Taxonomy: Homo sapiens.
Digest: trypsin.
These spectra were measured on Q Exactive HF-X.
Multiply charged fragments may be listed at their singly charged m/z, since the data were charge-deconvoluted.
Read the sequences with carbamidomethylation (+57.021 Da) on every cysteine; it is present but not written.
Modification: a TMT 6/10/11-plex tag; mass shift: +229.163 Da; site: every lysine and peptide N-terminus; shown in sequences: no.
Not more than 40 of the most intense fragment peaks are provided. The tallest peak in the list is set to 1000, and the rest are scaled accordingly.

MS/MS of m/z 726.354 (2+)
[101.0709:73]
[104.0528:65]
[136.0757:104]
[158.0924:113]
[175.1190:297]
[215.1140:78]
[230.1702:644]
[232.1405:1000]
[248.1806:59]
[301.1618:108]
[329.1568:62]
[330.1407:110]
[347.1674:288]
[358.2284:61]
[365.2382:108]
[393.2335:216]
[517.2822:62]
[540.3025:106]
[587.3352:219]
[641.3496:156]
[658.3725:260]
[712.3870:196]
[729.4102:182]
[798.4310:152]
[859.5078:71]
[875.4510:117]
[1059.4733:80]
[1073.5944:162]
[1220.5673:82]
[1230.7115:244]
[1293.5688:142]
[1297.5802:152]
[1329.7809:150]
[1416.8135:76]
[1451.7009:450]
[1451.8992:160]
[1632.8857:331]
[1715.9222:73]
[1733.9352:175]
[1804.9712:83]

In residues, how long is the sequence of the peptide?
It contains 10 residues.

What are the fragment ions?
175.1190 (y1) | 232.1405 (y2) | 347.1674 (y3) | 1059.4733 (y9) | 393.2335 (b1) | 540.3025 (b2) | 641.3496 (b3) | 712.3870 (b4) | 875.4510 (b5) | 1220.5673 (b8) | 158.0924 (y1-NH3) | 215.1140 (y2-NH3) | 329.1568 (y3-H2O) | 330.1407 (y3-NH3) | 365.2382 (a1) | 1451.7009 (precursor) | 136.0757 (imm(Y)) | 230.1702 (intact tag)

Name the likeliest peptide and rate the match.
YFTAYTEN[Deamidated]GR (99%)

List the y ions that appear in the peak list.
y1, y2, y3 and y9.

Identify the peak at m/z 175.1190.
The annotation at m/z 175.1190 is y1, which stands for the last residue (R), charge 1+.